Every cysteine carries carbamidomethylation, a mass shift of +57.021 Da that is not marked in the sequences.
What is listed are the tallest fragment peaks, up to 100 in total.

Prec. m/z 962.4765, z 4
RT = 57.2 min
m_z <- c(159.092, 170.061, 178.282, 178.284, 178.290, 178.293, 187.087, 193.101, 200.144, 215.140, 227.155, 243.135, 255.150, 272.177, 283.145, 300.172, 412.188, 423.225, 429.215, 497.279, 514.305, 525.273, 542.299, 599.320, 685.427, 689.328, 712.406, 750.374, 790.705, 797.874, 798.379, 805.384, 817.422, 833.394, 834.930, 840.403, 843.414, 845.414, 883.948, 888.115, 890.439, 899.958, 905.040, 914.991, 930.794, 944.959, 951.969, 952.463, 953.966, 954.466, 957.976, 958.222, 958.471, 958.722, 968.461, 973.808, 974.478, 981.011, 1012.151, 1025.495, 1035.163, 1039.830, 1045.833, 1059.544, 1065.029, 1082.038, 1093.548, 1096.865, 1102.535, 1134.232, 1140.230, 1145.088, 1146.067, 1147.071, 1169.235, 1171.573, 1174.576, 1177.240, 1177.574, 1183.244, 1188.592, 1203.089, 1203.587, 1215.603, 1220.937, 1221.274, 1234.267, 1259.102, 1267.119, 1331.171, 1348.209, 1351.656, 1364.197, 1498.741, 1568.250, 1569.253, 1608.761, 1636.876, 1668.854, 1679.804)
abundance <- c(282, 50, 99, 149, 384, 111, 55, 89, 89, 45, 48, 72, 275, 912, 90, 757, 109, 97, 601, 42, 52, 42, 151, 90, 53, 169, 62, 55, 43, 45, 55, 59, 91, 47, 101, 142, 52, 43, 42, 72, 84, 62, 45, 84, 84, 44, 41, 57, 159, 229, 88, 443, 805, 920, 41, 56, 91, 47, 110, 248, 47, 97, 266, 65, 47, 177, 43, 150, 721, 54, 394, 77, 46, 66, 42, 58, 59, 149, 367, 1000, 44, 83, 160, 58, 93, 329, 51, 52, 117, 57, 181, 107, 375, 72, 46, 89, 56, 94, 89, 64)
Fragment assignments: none
Best hit: none found
Precursor neutral mass: 3845.877 Da

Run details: Sample organism: Escherichia coli. Recorded for this sample: fraction: peptide SEC fraction 6. Protease: trypsin. These are HCD spectra acquired on Orbitrap Fusion Lumos.